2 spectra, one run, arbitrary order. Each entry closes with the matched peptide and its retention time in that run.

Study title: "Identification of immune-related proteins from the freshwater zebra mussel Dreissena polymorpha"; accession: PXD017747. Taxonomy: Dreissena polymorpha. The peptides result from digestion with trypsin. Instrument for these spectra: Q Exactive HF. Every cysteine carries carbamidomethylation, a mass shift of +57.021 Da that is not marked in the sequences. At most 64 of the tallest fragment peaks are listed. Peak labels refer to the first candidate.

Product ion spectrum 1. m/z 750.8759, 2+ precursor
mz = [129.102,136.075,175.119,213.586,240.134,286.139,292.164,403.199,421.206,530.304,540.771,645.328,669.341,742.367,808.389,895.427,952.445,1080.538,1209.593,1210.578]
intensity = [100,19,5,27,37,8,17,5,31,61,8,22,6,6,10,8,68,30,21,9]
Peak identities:
ion	m/z
y1+	175.119
y5+	530.304
y6+	645.328
y7+	808.389
y8+	895.427
y9+	952.445
y10+	1080.538
y10++	540.771
y11+	1209.593
y12++	669.341
b2+	292.164
b3+	421.206
b3-H2O+	403.199
precursor-NH3++	742.367
internal N[+0.9840]GL	286.139
Imm-Y	136.075
Candidate peptides: {"YKEKGSYN[+0.9840]GLNAR": 0.99}
Elution time: 17.5 minutes

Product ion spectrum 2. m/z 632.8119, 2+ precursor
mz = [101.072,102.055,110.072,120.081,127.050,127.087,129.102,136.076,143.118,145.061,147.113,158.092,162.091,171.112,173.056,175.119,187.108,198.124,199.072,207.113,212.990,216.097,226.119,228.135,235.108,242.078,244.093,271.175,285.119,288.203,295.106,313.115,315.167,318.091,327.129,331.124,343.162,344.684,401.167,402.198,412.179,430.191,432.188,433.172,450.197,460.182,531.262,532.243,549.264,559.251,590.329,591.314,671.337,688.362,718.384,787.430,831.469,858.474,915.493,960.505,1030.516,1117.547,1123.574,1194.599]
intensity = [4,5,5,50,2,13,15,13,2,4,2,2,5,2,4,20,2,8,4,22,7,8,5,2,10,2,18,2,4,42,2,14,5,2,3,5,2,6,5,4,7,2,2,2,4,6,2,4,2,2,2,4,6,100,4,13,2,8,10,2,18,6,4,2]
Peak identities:
ion	m/z
y1+	175.119
y2+	288.203
y5+	591.314
y6+	688.362
y6++	344.684
y7+	787.430
y8+	858.474
y9+	915.493
y10+	1030.516
y11+	1117.547
b2+	235.108
y1-NH3+	158.092
y2-NH3+	271.175
y6-NH3+	671.337
b5-H2O+	460.182
b6-H2O+	559.251
a2+	207.113
internal AV-CO	143.118
internal N[+0.9840]G-CO	145.061
internal AV	171.112
internal N[+0.9840]G	173.056
internal GAV	228.135
internal N[+0.9840]GA	244.093
internal SN[+0.9840]GA	331.124
internal N[+0.9840]GAV	343.162
internal PTSD	401.167
Imm-F	120.081
Candidate peptides: {"FSN[+0.9840]GAVPTSDLR": 0.99}
Elution time: 45.4 minutes